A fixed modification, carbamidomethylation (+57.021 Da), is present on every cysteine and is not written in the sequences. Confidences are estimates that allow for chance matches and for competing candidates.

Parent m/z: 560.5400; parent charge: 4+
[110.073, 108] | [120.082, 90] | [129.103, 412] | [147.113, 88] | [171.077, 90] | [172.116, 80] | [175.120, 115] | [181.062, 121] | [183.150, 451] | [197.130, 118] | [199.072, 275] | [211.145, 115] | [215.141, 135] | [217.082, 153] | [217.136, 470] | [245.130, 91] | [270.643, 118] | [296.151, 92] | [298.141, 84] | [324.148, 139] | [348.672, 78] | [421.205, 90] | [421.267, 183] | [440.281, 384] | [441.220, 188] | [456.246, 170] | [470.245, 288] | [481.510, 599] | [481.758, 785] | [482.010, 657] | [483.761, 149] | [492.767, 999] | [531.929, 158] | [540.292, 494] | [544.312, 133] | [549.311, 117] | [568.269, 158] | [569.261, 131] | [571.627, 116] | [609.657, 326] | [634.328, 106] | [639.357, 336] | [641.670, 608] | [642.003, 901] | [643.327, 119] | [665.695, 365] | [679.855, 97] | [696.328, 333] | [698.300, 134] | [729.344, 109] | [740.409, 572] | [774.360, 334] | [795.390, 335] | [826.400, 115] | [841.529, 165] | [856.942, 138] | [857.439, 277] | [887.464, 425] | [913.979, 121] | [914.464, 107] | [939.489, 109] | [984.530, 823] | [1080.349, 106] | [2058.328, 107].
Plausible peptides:
1. ESVPLDDQEKLPFTVVHER as its M+1 isotope 0.50
2. ESVPLDDQ[Deamidated]EKLPFTVVHER 0.40
The extra dalton could be deamidation or an isotope peak.
Source protein: GPI-anchor transamidase component PIGS (PIGS, Q96S52) | Location: 72-90 | Protein's organism: Homo sapiens | Measured neutral mass: 2238.131 Da (M+1 peak)
What each peak is, taking the likeliest candidate:
- 110.073: imm. H
- 120.082: imm. F
- 175.120: y1
- 199.072: b2-H2O
- 217.082: b2
- 298.141: b3-H2O
- 441.220: y3
- 483.761: y8-H2O^2
- 492.767: y8^2
- 540.292: y4
- 544.312: internal PFTVV
- 549.311: y9^2
- 569.261: internal PLDDQ
- 571.627: y14^3
- 639.357: y5
- 641.670: y16^3
- 642.003: y16^3 iso1
- 698.300: internal PLDDQE
- 740.409: y6
- 856.942: y14^2
- 857.439: y14^2 iso1
- 887.464: y7
- 984.530: y8

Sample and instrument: Sample: Homo sapiens. Digestion of the proteins employed trypsin. Peptide fragmentation: HCD.